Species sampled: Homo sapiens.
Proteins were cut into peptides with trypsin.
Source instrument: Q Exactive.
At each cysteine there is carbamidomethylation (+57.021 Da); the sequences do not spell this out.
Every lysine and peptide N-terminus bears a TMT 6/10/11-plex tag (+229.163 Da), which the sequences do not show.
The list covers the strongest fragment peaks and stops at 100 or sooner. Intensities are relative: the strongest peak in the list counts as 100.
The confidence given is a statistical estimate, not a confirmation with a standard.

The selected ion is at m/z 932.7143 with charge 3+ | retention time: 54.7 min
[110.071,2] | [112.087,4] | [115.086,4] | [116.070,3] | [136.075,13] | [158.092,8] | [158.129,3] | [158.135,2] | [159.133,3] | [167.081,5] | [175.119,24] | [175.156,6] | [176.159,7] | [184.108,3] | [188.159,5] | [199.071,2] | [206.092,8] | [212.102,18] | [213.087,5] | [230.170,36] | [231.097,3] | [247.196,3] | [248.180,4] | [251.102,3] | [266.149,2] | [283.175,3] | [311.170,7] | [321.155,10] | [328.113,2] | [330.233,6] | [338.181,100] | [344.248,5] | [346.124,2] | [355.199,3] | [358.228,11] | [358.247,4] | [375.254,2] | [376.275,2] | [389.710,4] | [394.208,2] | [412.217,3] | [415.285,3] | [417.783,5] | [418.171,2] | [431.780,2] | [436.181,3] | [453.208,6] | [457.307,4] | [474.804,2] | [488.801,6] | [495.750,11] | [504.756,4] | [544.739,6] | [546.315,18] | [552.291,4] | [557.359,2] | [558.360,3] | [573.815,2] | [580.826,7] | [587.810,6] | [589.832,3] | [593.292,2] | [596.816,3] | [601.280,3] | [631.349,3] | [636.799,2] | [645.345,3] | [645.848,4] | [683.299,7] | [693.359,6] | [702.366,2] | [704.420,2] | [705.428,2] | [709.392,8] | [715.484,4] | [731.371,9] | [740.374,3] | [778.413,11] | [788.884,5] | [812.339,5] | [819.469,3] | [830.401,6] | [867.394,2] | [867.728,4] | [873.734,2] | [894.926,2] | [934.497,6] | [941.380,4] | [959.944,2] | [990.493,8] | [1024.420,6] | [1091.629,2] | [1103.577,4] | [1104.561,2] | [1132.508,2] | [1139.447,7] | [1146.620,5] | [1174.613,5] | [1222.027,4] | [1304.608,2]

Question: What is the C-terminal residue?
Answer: Arginine, R.

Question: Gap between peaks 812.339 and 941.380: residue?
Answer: With a residue mass of 129.043, glutamate (E) matches the gap of 129.041.

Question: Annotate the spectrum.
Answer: 112.087 (imm(R-NH3)); 136.075 (imm(Y)); 158.092 (y1-NH3); 175.119 (y1); 213.087 (internal-ET-H2O); 230.170 (intact tag); 231.097 (internal-ET); 321.155 (y2-NH3); 328.113 (internal-TED-H2O); 330.233 (a1); 338.181 (y2); 346.124 (internal-TED); 358.228 (b1); 358.247 (b2 2+); 431.780 (b3 2+); 436.181 (y3-NH3); 453.208 (y3); 488.801 (b4 2+); 546.315 (b5 2+); 580.826 (b6-H3PO4 2+); 645.345 (b7-H3PO4 2+); 645.848 (b7-H3PO4 2+ 13C); 683.299 (y5); 715.484 (b2); 731.371 (b9-H3PO4 2+); 788.884 (b10-H3PO4 2+); 812.339 (y6); 941.380 (y7); 1024.420 (y8-H3PO4); 1091.629 (b5); 1139.447 (y9-H3PO4)

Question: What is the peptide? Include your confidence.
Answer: QKFNDS(ph)EGDDT(ph)EETEDYR, very high

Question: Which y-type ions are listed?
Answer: y1, y2, y3, y5, y6 and y7.

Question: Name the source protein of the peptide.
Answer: Bcl-2-associated transcription factor 1 (BCLAF1, Q9NYF8), residues 392 to 409.